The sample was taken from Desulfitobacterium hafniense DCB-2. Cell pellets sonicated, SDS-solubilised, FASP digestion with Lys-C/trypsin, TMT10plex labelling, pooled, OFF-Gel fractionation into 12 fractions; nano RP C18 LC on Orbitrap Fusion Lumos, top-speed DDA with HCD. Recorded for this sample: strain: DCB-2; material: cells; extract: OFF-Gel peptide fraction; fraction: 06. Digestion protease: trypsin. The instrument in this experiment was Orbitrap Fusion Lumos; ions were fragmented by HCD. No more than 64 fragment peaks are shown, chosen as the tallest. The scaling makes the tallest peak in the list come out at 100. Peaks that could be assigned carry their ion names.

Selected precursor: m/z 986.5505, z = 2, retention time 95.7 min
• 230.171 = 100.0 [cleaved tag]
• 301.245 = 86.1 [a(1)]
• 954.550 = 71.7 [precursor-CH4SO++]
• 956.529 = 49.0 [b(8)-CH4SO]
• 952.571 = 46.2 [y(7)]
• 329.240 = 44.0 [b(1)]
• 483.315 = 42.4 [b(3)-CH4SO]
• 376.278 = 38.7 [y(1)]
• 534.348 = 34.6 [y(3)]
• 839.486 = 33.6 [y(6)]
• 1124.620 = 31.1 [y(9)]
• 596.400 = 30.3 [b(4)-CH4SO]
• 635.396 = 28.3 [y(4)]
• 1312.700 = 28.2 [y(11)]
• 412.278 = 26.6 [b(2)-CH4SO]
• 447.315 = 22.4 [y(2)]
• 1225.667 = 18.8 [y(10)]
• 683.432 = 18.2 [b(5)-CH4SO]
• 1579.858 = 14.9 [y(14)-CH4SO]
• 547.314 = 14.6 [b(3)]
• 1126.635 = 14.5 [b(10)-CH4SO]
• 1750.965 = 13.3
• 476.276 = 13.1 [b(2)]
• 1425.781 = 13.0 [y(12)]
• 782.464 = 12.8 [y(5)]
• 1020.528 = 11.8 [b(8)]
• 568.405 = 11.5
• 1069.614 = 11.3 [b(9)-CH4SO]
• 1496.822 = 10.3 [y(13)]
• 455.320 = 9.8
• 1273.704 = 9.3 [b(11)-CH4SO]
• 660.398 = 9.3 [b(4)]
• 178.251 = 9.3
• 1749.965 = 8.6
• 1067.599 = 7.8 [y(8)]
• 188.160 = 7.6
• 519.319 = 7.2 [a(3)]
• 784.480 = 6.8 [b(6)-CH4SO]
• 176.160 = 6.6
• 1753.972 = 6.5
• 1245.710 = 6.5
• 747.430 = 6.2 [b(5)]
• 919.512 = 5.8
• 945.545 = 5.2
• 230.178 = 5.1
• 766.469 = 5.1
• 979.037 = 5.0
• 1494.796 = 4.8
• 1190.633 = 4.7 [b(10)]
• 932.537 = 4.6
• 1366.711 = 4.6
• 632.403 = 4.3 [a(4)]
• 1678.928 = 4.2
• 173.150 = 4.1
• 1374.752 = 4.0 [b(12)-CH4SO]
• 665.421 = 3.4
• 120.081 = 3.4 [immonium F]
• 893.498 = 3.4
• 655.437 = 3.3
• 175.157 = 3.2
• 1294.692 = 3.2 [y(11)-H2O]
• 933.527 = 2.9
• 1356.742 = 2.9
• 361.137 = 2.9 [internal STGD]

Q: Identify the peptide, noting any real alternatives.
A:
1. (+229.16)-VM(+15.99)ALSTGDLGFTSAK(+229.16) (very strong)

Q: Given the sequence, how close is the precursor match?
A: Calc. m/z 986.5449, error +5.7 ppm.